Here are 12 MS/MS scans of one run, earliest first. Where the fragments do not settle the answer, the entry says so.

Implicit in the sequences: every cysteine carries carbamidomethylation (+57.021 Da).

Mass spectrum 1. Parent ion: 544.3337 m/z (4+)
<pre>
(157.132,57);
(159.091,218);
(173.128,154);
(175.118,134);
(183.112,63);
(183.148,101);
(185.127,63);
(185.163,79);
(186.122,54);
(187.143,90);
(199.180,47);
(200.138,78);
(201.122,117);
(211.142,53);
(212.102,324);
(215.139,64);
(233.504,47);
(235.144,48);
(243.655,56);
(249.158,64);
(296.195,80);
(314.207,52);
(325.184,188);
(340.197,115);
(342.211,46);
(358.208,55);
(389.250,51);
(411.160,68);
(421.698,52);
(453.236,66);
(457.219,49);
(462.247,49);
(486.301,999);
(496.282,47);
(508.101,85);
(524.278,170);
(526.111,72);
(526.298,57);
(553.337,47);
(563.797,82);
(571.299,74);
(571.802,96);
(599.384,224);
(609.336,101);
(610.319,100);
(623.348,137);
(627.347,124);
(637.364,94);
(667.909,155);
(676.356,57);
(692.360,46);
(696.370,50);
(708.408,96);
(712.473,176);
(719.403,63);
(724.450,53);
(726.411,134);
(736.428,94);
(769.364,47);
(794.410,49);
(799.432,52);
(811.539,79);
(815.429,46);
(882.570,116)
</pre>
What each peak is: none
Candidates: no peptide assigned

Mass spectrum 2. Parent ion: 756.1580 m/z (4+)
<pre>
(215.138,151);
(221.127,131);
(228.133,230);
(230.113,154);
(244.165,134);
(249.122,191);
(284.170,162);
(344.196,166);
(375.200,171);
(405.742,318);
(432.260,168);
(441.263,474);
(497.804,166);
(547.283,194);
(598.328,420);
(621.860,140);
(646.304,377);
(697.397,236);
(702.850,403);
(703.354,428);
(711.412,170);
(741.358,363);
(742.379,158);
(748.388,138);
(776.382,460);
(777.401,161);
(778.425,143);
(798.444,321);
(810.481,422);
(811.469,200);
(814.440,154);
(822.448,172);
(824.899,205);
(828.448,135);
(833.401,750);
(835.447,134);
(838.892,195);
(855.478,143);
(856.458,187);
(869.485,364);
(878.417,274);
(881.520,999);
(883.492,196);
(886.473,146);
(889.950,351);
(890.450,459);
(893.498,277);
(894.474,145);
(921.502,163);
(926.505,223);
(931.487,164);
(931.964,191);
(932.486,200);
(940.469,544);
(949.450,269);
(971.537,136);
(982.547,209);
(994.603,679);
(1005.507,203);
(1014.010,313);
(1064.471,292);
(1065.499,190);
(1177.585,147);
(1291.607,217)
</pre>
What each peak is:
mz,ion
215.138,internal TL
221.127,internal FT-CO
228.133,internal LN
249.122,internal FT
375.200,y3
405.742,b8^2+
432.260,b9-H2O^2+
441.263,b9^2+
497.804,b10^2+
547.283,y5
621.860,b12^2+
646.304,y12^2+
697.397,b7
702.850,y13^2+
703.354,y13^2+ 13C
741.358,y7
776.382,y14^2+
810.481,b8
824.899,y15-NH3^2+
833.401,y15^2+
878.417,y8
881.520,b9
889.950,y16^2+
890.450,y16^2+ 13C
931.964,y17-NH3^2+
940.469,y17^2+
949.450,y9
994.603,b10
1005.507,y18-NH3^2+
1014.010,y18^2+
1064.471,y10
1177.585,y11
1291.607,y12
Candidates:
  APRVSVSLALFTLNFLNIDAHGHTAAER picked at isotope +1 (0.98)
Backbone bonds with an ion: 17 of 27; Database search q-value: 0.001; Residues whose order the peaks leave open: A1-S7, G22-H23, T24-A25, A26-R28

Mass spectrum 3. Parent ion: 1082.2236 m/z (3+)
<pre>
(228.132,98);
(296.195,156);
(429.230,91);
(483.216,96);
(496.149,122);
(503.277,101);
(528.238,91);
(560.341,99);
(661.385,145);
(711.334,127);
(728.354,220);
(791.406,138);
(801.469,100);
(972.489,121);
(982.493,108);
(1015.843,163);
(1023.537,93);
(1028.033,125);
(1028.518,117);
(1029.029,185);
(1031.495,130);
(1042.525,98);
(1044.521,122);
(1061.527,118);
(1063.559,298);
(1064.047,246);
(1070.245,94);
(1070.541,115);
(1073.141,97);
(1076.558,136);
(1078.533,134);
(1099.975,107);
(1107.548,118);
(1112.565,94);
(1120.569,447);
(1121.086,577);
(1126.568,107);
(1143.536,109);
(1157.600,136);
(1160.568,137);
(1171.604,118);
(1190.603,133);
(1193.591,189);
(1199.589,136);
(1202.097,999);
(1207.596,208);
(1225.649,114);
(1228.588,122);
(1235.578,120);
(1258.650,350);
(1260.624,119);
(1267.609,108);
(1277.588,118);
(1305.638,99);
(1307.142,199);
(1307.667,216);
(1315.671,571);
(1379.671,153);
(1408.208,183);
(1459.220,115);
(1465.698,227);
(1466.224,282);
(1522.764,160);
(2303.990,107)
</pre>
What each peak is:
mz,ion
296.195,b3-H2O
429.230,b4
560.341,y5
661.385,y6
711.334,b7-NH3
728.354,b7
1028.033,y17^2+
1063.559,y18^2+
1120.569,y19^2+
1193.591,y20-NH3^2+
1202.097,y20^2+
1235.578,b21^2+
1258.650,y21^2+
1307.142,y22-NH3^2+
1315.671,y22^2+
1408.208,y24^2+
Candidates:
  LSLDGQNIYNACCTLRIDFSKLTSLNVK picked at isotope +1 (0.90)
Backbone bonds with an ion: 10 of 27; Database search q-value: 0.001; Residues whose order the peaks leave open: L1-D4, G5-Q6, C12-K21, S24-K28

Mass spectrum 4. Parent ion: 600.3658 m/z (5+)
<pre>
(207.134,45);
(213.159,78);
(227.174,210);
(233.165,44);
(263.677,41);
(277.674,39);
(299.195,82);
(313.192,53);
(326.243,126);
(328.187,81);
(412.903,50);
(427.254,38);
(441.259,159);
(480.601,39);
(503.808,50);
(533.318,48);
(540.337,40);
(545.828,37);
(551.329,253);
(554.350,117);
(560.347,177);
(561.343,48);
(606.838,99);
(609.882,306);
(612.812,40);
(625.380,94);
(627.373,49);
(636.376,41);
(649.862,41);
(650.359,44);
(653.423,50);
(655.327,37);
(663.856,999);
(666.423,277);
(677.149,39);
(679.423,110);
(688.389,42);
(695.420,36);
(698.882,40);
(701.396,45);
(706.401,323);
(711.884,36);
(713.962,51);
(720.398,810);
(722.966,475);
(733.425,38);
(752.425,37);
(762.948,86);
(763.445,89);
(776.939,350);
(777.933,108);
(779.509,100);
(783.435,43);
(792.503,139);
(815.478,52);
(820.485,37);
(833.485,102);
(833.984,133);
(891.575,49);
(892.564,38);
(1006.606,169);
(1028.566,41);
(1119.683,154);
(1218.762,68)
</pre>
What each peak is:
mz,ion
213.159,internal VI
227.174,internal LI
277.674,b5^2+
313.192,b6^2+
326.243,internal LIV
328.187,internal VLD
427.254,internal VLDV
441.259,b4
480.601,b13^3+
503.808,y9^2+
551.329,y5
560.347,y10^2+
606.838,b11^2+
609.882,y11^2+
625.380,b6
663.856,b12^2+
666.423,y12^2+
679.423,y6
711.884,b13-NH3^2+
713.962,y13-H2O^2+
720.398,b13^2+
722.966,y13^2+
776.939,b14^2+
779.509,y14^2+
792.503,y7
833.485,b15^2+
833.984,b15^2+ 13C
891.575,y8
1006.606,y9
1119.683,y10
1218.762,y11
Candidates:
  GRQVIAVARTCNLILIVLDVLKPLGHK picked at isotope +1 (0.99)
Backbone bonds with an ion: 15 of 26; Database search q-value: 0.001; Residues whose order the peaks leave open: G1-V4, V7-C11, P23-K27

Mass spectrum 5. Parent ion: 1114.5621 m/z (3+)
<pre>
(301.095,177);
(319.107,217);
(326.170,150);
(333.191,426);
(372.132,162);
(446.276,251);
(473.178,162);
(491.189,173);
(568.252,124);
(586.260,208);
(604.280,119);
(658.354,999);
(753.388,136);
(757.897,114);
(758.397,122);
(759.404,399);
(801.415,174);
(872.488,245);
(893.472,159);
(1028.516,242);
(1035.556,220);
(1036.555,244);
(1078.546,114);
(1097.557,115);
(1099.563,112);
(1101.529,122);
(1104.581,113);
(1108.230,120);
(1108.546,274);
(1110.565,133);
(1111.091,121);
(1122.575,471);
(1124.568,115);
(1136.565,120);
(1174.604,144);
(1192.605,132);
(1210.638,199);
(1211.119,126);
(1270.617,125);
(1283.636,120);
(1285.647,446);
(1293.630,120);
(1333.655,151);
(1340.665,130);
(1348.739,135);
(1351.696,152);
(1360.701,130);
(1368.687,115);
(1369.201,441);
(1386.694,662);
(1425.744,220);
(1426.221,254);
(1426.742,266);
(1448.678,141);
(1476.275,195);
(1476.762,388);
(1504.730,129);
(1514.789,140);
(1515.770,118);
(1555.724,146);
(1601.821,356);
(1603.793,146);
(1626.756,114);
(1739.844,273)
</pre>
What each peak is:
mz,ion
301.095,b3-H2O
319.107,b3
326.170,internal PDL
333.191,y2
372.132,b4-H2O
446.276,y3
473.178,b5-H2O
491.189,b5
586.260,b6-H2O
604.280,b6
658.354,y5
757.897,y12^2+
758.397,y12^2+ 13C
759.404,y6
801.415,y13^2+
872.488,y7
893.472,y15^2+
1028.516,b20^2+
1035.556,y8
1036.555,y8 13C
1101.529,b21-NH3^2+
1104.581,y9-H2O
1108.230,precursor-H2O^3+
1108.546,precursor-NH3^3+
1110.565,y19^2+
1122.575,y9
1174.604,y20^2+
1285.647,y10
1293.630,b13
1333.655,b25-NH3^2+
1360.701,y24-NH3^2+
1368.687,y11-H2O
1369.201,y24^2+
1386.694,y11
1425.744,y25^2+
1476.275,y26^2+
1504.730,b28^2+
1514.789,y12
1555.724,b15
1601.821,y13
1626.756,b16
1739.844,b17
Candidates:
  GCTATLGNFAKATFDAISKTYSYLTPDLWK picked at isotope +1 (0.99)
Backbone bonds with an ion: 20 of 29; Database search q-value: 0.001; Residues whose order the peaks leave open: G1-T3, G7-A10, A12-T13, F14-D15, P26-D27, W29-K30

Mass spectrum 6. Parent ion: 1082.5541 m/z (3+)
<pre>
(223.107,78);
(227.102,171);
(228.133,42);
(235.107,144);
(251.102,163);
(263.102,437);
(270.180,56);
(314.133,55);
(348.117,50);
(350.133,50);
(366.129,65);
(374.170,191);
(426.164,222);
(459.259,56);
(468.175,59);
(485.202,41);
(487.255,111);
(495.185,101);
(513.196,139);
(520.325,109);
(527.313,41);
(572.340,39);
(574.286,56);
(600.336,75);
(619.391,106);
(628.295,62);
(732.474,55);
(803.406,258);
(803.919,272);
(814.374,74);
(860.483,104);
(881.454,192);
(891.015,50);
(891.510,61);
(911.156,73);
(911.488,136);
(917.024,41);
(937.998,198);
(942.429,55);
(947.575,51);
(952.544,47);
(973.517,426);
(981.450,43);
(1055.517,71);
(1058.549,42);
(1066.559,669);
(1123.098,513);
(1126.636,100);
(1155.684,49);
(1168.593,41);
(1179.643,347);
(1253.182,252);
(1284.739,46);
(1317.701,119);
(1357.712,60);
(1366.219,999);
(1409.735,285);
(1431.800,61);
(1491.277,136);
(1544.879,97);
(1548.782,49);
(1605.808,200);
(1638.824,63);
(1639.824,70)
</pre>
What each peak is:
mz,ion
223.107,internal YS-CO
227.102,internal PE
235.107,a2
251.102,internal YS
263.102,b2
314.133,internal SPE
348.117,internal DYS-H2O
366.129,internal DYS
374.170,internal PEF
426.164,b3
485.202,a4
487.255,internal PEFL
495.185,b4-H2O
513.196,b4
600.336,internal PEFLL
628.295,y5
803.406,y13^2+
814.374,y6
881.454,y14^2+
937.998,y15^2+
942.429,y7
973.517,y16^2+
1055.517,y8
1066.559,y17^2+
1123.098,y18^2+
1168.593,y9
1179.643,y19^2+
1253.182,y20^2+
1317.701,y21^2+
1357.712,y22-NH3^2+
1366.219,y22^2+
1409.735,y23^2+
1491.277,y24^2+
1548.782,y25^2+
1605.808,y13
1638.824,b13
1639.824,b13 13C
Candidates:
  FDYSPEFLLWALRPPGWLLQWHCGVR picked at isotope +2 (0.99)
Backbone bonds with an ion: 18 of 25; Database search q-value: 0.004; Residues whose order the peaks leave open: P14-W17, H22-R26

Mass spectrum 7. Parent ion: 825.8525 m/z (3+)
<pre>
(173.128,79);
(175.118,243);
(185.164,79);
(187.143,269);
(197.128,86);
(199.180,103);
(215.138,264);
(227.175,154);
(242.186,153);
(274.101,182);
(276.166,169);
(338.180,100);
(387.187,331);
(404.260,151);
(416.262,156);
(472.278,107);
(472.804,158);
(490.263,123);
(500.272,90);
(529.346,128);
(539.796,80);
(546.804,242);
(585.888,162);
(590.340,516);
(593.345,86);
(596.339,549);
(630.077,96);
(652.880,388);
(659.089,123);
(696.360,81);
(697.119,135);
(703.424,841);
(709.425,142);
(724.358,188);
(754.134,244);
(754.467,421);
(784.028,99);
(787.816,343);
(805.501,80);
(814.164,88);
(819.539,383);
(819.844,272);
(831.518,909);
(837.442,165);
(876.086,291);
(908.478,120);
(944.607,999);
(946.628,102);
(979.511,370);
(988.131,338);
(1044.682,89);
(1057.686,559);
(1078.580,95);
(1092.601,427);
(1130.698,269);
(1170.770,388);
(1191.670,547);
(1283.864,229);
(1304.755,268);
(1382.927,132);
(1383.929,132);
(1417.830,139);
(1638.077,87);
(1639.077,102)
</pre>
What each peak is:
mz,ion
175.118,y1
187.143,a2
197.128,b2-H2O
199.180,internal IL-CO
215.138,b2
227.175,internal IL
242.186,internal LK
274.101,internal TGD
276.166,y2
338.180,internal LSH
387.187,b4
404.260,y3
416.262,y6^2+
472.278,a5
472.804,y7^2+
490.263,b10^2+
500.272,b5
529.346,y8^2+
546.804,b11^2+
585.888,y9^2+
590.340,y4
596.339,b12^2+
652.880,b13^2+
703.424,y5
709.425,b14^2+
724.358,b7
754.134,y20^3+
754.467,y20^3+ 13C
784.028,y13^2+
787.816,y21^3+
819.539,y14^2+
831.518,y6
837.442,b8
876.086,y15^2+
908.478,b9
944.607,y7
979.511,b10
988.131,y17^2+
1057.686,y8
1092.601,b11
1130.698,y20^2+
1170.770,y9
1191.670,b12
1283.864,y10
1304.755,b13
1382.927,y11
1383.929,y11 13C
1417.830,b14
1638.077,y14
1639.077,y14 13C
Candidates:
  LTGDLSHLAAIVILLLKIWKTR picked at isotope +1 (0.99)
Backbone bonds with an ion: 19 of 21; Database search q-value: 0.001; Residues whose order the peaks leave open: G3-D4, S6-H7

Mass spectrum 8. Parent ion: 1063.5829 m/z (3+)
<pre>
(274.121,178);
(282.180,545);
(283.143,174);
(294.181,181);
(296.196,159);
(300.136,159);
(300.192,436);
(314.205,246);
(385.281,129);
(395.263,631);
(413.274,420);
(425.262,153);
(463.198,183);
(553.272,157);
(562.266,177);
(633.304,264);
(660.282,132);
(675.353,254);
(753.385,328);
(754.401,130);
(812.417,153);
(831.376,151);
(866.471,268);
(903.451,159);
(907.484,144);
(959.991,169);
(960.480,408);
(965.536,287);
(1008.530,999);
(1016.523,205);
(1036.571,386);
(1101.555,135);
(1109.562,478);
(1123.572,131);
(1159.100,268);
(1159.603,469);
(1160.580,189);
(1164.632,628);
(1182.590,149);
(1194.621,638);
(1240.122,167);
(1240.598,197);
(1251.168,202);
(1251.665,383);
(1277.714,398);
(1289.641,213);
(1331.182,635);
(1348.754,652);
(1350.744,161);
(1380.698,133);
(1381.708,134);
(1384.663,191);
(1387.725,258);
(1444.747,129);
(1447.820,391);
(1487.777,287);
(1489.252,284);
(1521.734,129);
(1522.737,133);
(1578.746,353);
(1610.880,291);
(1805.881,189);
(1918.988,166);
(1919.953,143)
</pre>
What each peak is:
mz,ion
274.121,internal IC
282.180,b3-H2O
296.196,internal ISL-H2O
300.192,b3
314.205,internal ISL
385.281,a4
395.263,b4-H2O
413.274,b4
553.272,y10-H2O^2+
675.353,y6
812.417,y7
903.451,y16^2+
959.991,y17^2+
1008.530,y9
1016.523,y18^2+
1109.562,y19^2+
1123.572,y10
1159.100,y20^2+
1159.603,y20^2+ 13C
1194.621,y21^2+
1251.168,y22^2+
1251.665,y22^2+ 13C
1331.182,y23^2+
1384.663,y12
1387.725,y24^2+
1487.777,y26^2+
1521.734,y13
1522.737,y13 13C
1578.746,y14
1805.881,y16
1918.988,y17
Candidates:
  VISLICIAVWIINIGHFNDPVHGGSWIR picked at isotope +2 (0.99)
Backbone bonds with an ion: 18 of 27; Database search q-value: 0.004; Residues whose order the peaks leave open: V1-I2, N13-I14, F17-N18, P20-V21, G23-R28

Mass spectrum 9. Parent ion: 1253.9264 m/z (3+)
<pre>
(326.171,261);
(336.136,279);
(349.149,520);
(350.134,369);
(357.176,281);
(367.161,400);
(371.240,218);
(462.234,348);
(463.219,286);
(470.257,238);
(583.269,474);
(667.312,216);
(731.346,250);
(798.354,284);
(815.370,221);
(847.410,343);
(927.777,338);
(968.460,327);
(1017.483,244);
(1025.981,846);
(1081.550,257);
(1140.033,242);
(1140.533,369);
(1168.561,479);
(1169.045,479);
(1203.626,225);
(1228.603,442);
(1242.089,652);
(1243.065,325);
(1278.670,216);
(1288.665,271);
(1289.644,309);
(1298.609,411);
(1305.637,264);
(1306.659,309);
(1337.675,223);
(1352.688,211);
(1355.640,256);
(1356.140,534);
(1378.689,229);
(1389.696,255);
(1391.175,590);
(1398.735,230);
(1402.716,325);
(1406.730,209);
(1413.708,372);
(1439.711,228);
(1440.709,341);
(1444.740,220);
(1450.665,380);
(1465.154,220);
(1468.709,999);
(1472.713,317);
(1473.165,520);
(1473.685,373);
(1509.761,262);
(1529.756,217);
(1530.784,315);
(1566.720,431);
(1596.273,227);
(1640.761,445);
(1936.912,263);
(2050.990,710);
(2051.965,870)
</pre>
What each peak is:
mz,ion
336.136,internal MGF
349.149,y3-H2O
350.134,y3-NH3
357.176,b4-H2O
367.161,y3
462.234,y4-H2O
463.219,y4-NH3
470.257,b5-H2O
583.269,internal PQLED
667.312,y6-NH3
798.354,y7-NH3
815.370,y7
847.410,b15^2+
968.460,b9
1017.483,b18-NH3^2+
1025.981,b18^2+
1081.550,b10
1140.033,b20^2+
1140.533,b20^2+ 13C
1168.561,b21^2+
1242.089,b22^2+
1298.609,b23^2+
1305.637,b12
1355.640,b24^2+
1356.140,b24^2+ 13C
1391.175,b25^2+
1440.709,a13
1468.709,b13
1472.713,b26^2+
1566.720,b28^2+
2050.990,b18
Candidates:
  STVSILDDHISHYPQLEDPMGFLNAYMGFINSF picked at isotope +1 (0.90)
Backbone bonds with an ion: 15 of 32; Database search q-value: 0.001; Residues whose order the peaks leave open: S1-H9, S11-H12, P14-Q15, L16-D18, P19-M20, M27-G28, F29-I30, N31-F33

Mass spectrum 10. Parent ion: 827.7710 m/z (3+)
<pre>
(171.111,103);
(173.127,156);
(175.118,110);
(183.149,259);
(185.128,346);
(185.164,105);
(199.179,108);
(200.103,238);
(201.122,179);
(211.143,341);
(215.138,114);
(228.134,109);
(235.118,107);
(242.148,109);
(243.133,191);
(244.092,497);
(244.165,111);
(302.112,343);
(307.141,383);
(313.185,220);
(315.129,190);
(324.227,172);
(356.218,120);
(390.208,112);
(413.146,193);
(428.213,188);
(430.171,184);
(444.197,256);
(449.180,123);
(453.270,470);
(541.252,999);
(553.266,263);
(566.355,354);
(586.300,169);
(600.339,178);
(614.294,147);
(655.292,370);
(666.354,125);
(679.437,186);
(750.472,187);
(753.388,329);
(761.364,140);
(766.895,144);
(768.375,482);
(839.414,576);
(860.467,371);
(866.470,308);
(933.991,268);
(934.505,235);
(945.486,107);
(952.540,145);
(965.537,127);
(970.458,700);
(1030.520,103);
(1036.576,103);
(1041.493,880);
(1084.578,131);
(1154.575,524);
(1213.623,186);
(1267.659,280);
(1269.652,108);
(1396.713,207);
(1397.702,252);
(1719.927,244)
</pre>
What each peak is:
mz,ion
183.149,internal PL-CO
185.128,b2
200.103,internal AQ
211.143,internal PL
215.138,internal LE-CO
228.134,internal LN
235.118,internal PH
243.133,internal LE
244.092,internal QD
302.112,internal DW
307.141,y2
313.185,b3
315.129,internal AQD
324.227,internal PLL
356.218,internal LLE
428.213,b4
430.171,internal QDW
444.197,y3
449.180,internal DWF
453.270,internal PLLE
541.252,y4
566.355,internal PLLEL
586.300,a5
614.294,b5
655.292,y5
679.437,internal PLLELL
761.364,b6
768.375,y6
839.414,y7
860.467,y15^2+
933.991,y16^2+
970.458,y8
1041.493,y9
1084.578,b9
1154.575,y10
1213.623,b10
1267.659,y11
1396.713,y12
1719.927,y15
Candidates:
  LAQDWFPLLELLAMALNPHCK picked at isotope +1 (0.99)
Backbone bonds with an ion: 16 of 20; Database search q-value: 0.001; Residues whose order the peaks leave open: L1-A2, P7-L9, C20-K21

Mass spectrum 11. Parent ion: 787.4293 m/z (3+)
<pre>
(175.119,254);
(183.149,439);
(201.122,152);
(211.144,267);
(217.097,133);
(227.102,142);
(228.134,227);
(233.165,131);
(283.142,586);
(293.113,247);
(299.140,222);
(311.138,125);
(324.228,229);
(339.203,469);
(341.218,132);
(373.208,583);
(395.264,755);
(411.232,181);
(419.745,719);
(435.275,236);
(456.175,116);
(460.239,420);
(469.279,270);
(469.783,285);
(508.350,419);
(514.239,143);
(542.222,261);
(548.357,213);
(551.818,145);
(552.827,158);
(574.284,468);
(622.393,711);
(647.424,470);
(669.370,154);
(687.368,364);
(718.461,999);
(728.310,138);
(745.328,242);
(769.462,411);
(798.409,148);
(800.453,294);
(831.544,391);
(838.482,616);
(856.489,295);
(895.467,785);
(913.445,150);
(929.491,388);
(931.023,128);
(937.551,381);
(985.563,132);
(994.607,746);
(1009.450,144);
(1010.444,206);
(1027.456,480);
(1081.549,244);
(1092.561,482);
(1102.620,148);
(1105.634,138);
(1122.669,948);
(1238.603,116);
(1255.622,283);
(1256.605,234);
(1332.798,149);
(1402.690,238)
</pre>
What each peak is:
mz,ion
175.119,y1
283.142,internal PAN
339.203,internal PLQ
435.275,y3
542.222,b5-NH3
548.357,y4
647.424,y5
718.461,y6
728.310,b6-NH3
745.328,b6
831.544,y7
994.607,y8
1009.450,b9-H2O
1010.444,b9-NH3
1027.456,b9
1105.634,y9-NH3
1122.669,y9
1332.798,y11
Candidates:
  QPAFDWPANPLQYIAVLFLR picked at isotope +1 (0.99)
Backbone bonds with an ion: 10 of 19; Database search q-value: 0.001; Residues whose order the peaks leave open: Q1-W6, P7-N9, P10-L11, F18-L19

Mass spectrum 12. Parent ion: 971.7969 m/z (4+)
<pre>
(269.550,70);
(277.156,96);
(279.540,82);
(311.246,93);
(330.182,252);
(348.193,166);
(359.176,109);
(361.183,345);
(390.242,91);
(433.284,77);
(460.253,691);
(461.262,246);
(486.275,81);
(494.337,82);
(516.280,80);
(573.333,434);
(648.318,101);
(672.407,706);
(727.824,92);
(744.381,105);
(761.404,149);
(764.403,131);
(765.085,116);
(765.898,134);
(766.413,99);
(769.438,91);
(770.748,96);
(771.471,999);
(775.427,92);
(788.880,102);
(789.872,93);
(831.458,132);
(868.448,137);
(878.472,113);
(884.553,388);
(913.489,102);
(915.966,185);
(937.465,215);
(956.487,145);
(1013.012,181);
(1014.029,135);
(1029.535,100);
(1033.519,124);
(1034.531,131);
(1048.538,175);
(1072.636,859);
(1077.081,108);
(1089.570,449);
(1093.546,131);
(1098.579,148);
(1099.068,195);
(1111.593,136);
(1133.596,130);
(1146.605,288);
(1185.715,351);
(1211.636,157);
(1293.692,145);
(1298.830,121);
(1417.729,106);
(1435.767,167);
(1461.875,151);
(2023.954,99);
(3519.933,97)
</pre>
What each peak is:
mz,ion
277.156,internal LY
330.182,b3-H2O
348.193,b3
361.183,y3
390.242,internal ILY
460.253,y4
573.333,y5
672.407,y6
744.381,b6-H2O
771.471,y7
884.553,y8
956.487,b15^2+
1013.012,b16^2+
1048.538,b17^2+
1072.636,y10
1099.068,b18^2+
1146.605,b19-H2O^2+
1185.715,y11
1293.692,b21^2+
1298.830,y12
1461.875,y13
3519.933,y30-NH3
Candidates:
  ISFIN[Deamidated]WPWTDFFRSLIATILYLITSIVVLVEGR (0.45)
  ISFINWPWTDFFRSLIATILYLITSIVVLVEGR picked at isotope +1 (0.45)
Either deamidation, or the instrument picked a heavier isotope.

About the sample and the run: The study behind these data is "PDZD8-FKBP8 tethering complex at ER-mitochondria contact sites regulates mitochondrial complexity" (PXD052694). Organism of origin: Mus musculus. Recorded for this sample: strain: Neuro2a; material: cells; genotype: Pdzd8-V5-TurboID knock-in; treatment: biotin; dose: 50 µM; time: 30 min; medium: DMEM complete; extract: streptavidin-enriched biotinylated peptides. The digestion used trypsin. Spectra from Q Exactive.